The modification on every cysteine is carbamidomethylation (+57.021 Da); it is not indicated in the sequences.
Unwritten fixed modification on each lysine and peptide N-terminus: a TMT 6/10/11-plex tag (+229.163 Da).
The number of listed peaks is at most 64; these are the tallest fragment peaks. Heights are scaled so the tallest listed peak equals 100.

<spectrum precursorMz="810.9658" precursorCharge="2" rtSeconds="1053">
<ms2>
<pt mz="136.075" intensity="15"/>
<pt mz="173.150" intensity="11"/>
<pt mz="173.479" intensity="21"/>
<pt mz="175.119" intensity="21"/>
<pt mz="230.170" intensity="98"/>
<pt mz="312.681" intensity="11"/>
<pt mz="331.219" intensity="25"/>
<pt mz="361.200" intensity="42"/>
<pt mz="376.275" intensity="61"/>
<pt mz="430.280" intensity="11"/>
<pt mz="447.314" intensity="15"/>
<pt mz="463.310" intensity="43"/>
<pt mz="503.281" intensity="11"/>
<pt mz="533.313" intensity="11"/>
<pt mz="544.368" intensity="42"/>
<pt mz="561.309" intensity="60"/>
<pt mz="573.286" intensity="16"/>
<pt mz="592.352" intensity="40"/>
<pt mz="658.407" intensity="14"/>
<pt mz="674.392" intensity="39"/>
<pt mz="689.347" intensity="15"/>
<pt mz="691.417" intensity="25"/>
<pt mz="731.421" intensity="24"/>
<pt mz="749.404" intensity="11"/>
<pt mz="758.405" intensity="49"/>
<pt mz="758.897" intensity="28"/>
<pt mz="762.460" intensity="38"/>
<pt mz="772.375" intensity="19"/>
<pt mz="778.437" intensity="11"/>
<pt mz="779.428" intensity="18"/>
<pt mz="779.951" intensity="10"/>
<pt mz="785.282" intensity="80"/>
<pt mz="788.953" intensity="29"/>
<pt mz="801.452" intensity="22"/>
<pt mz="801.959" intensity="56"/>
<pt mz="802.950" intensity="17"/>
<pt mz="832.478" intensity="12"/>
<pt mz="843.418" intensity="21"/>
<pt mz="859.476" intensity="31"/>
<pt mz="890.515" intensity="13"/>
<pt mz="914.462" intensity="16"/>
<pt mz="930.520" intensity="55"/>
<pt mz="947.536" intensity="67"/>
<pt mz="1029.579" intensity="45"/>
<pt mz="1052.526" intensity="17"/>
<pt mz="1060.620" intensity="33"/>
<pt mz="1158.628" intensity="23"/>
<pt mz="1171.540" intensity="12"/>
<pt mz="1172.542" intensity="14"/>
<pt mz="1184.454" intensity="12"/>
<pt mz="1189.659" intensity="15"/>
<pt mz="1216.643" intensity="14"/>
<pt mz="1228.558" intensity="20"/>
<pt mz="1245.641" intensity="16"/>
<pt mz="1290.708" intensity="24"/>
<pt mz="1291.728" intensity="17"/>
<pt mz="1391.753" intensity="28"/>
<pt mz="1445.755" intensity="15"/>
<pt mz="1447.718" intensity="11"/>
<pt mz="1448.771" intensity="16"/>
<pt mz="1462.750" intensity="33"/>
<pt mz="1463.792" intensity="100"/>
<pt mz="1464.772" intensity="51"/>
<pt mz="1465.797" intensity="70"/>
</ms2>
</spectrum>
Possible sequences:
#1 TTELGQAVESK (prob. 99%)
Mods: only the fixed ones
Theoretical neutral mass: 1619.9136 Da
Error: +2.1 ppm
Bonds covered: 10 of 10
Peak identities: 230.17 cleaved tag, 331.22 b1, 376.28 y1, 463.31 y2, 533.31 a3, 561.31 b3, 592.35 y3, 674.39 b4, 691.42 y4, 731.42 b5, 762.46 y5, 801.96 p-H2O 2+, 859.48 b6, 890.52 y6, 930.52 b7, 947.54 y7, 1029.58 b8, 1060.62 y8, 1158.63 b9, 1189.66 y9, 1245.64 b10, 1290.71 y10

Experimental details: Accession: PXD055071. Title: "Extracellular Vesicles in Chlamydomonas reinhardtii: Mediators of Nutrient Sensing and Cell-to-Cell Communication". The biological source of the sample is Chlamydomonas reinhardtii. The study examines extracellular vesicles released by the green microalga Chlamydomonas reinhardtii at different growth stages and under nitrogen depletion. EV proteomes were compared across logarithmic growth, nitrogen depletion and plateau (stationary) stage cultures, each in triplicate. Recorded for this sample: material: extracellular vesicles from culture medium. Proteolysis was carried out with trypsin. The instrument in this experiment was Orbitrap Fusion; ions were fragmented by HCD.